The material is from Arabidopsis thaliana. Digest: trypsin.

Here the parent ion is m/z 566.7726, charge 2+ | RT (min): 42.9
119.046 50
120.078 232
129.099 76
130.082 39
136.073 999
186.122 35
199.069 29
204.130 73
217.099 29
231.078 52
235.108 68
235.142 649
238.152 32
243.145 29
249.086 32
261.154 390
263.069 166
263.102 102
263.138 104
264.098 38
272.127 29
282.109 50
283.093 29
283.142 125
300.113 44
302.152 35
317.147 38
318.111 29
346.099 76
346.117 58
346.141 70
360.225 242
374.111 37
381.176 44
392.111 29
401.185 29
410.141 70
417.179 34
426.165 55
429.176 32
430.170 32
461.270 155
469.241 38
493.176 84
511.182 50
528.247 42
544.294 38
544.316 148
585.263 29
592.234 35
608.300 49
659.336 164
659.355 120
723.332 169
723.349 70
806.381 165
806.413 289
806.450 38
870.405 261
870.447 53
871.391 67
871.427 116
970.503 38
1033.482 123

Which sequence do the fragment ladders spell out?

Precursor m/z 566.7726 at 2+ works out to 1131.531 Da neutral mass.

y ions: C-terminus first, starting mass water plus a proton (19.018):
y? 261.154: +242.136 = perhaps E + L/I, or K + N (order unknown)
y? 360.225: +99.071 = V
y? 461.270: +101.045 = T
y? 608.300: +147.030 = M(+15.99)
y? 723.332: +115.032 = D
y? 870.405: +147.073 = F
y? 1033.482: +163.077 = Y
Whole peptide (MH+) minus the last y ion: 99.06 = V

Combined: VYFDM(ox)TV{242.136}. These steps give only the mass of each gap.

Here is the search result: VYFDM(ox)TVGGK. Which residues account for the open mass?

242.136: GGK, 242.138 by calculation
Total: 1131.527 Da calculated, 1131.531 Da from the precursor.

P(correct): 0.99
Fragment ions: immonium F 120.08, immonium Y 136.07, y2-H2O 186.12, internal-FD-CO 235.11, a2 235.14, y3-H2O 243.15, y3 261.15, internal-DM(ox) 263.07, internal-FD 263.10, b2 263.14, y4 360.23, internal-YFD 426.17, y5 461.27, internal-FDM(ox)T 511.18, y6 608.30, y7-CH4SO 659.34, y7 723.33, y8 870.41, y9 1033.48